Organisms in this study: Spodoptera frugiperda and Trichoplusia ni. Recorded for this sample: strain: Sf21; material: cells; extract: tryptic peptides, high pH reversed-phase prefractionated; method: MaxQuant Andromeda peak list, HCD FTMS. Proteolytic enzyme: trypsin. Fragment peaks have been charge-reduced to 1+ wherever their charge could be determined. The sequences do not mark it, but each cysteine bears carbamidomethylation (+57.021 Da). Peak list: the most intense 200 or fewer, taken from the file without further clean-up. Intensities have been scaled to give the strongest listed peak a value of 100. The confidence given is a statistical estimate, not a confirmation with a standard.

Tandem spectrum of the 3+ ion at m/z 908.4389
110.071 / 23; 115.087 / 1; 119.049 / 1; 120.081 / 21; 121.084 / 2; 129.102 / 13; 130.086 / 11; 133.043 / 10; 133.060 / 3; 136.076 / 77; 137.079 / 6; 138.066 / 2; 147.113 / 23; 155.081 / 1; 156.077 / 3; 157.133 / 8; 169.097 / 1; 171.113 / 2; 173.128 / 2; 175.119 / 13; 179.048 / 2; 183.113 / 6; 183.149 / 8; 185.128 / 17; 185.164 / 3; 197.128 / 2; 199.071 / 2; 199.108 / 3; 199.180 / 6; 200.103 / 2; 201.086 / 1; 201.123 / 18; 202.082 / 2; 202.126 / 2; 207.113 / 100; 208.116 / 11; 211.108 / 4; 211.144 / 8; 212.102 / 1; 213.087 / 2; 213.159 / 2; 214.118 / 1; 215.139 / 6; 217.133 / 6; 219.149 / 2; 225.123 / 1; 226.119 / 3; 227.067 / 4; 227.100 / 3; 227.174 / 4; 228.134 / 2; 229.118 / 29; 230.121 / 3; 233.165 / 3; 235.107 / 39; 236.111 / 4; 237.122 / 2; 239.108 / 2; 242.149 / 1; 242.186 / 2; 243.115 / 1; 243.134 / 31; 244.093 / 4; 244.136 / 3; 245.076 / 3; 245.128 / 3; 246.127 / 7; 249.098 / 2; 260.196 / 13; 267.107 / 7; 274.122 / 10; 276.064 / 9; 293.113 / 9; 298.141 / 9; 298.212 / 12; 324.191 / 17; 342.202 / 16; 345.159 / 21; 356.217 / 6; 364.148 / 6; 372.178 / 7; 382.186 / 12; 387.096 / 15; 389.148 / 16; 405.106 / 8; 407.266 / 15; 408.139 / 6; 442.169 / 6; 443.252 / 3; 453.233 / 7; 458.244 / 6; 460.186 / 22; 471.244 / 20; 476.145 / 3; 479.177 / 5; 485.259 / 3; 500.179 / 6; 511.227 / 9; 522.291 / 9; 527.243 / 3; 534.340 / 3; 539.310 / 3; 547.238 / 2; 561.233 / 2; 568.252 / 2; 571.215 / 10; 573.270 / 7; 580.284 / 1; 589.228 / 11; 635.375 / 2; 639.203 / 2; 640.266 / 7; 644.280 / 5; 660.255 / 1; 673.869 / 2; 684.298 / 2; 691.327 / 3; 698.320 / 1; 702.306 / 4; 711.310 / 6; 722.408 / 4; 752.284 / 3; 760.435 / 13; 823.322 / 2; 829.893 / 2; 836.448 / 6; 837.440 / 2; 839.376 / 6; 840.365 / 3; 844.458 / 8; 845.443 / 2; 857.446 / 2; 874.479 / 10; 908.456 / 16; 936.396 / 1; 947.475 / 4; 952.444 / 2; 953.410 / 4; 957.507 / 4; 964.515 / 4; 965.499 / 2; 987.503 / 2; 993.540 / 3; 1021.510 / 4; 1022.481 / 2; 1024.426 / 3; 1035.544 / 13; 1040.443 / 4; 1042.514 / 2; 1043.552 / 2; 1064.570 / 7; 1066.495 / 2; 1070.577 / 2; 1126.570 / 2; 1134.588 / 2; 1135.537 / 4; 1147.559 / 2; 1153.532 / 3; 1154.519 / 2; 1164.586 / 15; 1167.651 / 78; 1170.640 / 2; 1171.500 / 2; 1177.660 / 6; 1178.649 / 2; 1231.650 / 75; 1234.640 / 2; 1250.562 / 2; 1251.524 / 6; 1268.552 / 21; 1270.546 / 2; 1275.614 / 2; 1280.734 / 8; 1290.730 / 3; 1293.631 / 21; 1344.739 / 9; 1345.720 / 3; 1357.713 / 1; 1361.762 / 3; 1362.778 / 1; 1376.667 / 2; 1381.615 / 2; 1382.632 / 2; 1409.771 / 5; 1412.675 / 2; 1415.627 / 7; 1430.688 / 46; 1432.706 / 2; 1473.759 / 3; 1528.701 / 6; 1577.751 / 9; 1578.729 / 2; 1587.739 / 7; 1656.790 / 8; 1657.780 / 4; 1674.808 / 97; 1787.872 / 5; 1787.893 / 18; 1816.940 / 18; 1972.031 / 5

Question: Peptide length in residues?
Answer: A total of 23 residues.

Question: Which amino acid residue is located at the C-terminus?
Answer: K (lysine).

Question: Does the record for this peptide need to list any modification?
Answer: No modification to report.

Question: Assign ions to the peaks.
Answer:
110.071  Imm-H
120.081  Imm-F
121.084  Imm-F iso1
129.102  y1-H2O
130.086  y1-NH3
133.043  Imm-C(cam)
136.076  Imm-Y
137.079  Imm-Y iso1
147.113  y1
157.133  internal LA-CO
173.128  internal SL-CO
183.113  internal SL-H2O
183.149  internal IP-CO
185.128  internal LA
199.180  internal II-CO
200.103  internal AQ
201.086  internal EA
201.123  internal SL
202.082  internal NS
202.126  internal SL iso1
207.113  a2
208.116  a2 iso1
211.144  internal IP
217.133  internal PF-CO
227.067  internal ED-H2O
227.174  internal II
229.118  internal LD
230.121  internal LD iso1
235.107  b2
236.111  b2 iso1
242.186  y2-H2O
245.076  internal ED
245.128  internal PF
246.127  internal CL-CO
249.098  internal HE-H2O
260.196  y2
267.107  internal HE
274.122  internal CL
276.064  internal DC
293.113  internal YE
298.212  internal LAI
345.159  internal CLA
364.148  b3
382.186  internal PFH
387.096  internal EDC-H2O
389.148  internal DCL
405.106  internal EDC
407.266  y3
408.139  internal YED
458.244  internal CLAI
460.186  internal DCLA
479.177  b4
511.227  internal PFHE
522.291  y4
635.375  y5
639.203  b5
711.310  internal PFHEEA
722.408  y6
752.284  b6
823.322  b7
836.448  y7
947.475  y8-NH3
964.515  y8
1035.544  y9
1147.559  y10-NH3
1164.586  y10
1275.614  b11-H2O
1412.675  b12-H2O
1430.688  b12
1577.751  y13
1656.790  y14-H2O
1657.780  y14-H2O iso1
1674.808  y14
1787.893  y15
1972.031  y17

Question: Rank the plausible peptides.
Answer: AYEDCLAIIPFHEEAQNSLDFLK - confident, 99%

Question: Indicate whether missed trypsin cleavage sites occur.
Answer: Zero.

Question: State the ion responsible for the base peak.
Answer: m/z 207.113 is assigned as a2, that is, the first 2 residues (AY), charge 1+, minus CO.